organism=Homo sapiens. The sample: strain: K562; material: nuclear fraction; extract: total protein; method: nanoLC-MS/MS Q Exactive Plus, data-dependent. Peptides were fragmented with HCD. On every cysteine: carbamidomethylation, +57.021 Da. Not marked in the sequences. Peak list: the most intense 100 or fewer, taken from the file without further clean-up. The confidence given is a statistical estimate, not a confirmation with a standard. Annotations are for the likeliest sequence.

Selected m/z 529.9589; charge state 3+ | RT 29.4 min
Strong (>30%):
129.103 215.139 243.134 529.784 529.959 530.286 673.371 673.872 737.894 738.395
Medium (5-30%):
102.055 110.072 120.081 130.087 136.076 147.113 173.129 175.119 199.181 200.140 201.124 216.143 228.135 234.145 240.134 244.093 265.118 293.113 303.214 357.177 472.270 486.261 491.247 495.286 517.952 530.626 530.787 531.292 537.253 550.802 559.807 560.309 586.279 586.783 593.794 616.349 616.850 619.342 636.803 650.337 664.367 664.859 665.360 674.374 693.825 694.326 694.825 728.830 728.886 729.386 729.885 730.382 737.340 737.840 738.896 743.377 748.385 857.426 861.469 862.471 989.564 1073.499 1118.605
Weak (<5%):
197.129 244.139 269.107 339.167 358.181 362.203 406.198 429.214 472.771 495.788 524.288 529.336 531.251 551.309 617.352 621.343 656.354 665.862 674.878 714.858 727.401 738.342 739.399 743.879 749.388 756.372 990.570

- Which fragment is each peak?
  673.371,y11++
215.139,a2
673.872,y11++ iso1
737.894,y12++
129.103,y1-H2O
243.134,b2
738.395,y12++ iso1
529.959,precursor+++
674.374,y11++ iso2
664.859,y11-NH3++
729.386,y12-NH3++
728.886,y12-H2O++
738.896,y12++ iso2
357.177,b3
616.349,y10++
665.360,y11-NH3++ iso1
861.469,y7
102.055,immonium E
200.140,internal-NL-CO
748.385,y6
559.807,y9++
228.135,internal-NL
729.885,y12-NH3++ iso1
619.342,y5
989.564,y8
495.286,y8++
147.113,y1
616.850,y10++ iso1
234.145,y2
491.247,y4
560.309,y9++ iso1
550.802,y9-H2O++
730.382,y12-NH3++ iso2
216.143,a2 iso1
1118.605,y9
664.367,y11-H2O++
862.471,y7 iso1
244.093,internal-EN
130.087,y1-NH3
749.388,y6 iso1
617.352,y10++ iso2
665.862,y11-NH3++ iso2
362.203,y3
524.288,precursor-NH3+++
551.309,y9-H2O++ iso1
739.399,y12++ iso3
727.401,b6
990.570,y8 iso1
244.139,b2 iso1
674.878,y11++ iso3
495.788,y8++ iso1
339.167,b3-H2O
358.181,b3 iso1

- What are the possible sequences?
  - LENLEKIEKEQSK (prob. 99%)

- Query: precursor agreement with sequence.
  The error is +2.1 ppm, given a calculated m/z of 529.9578.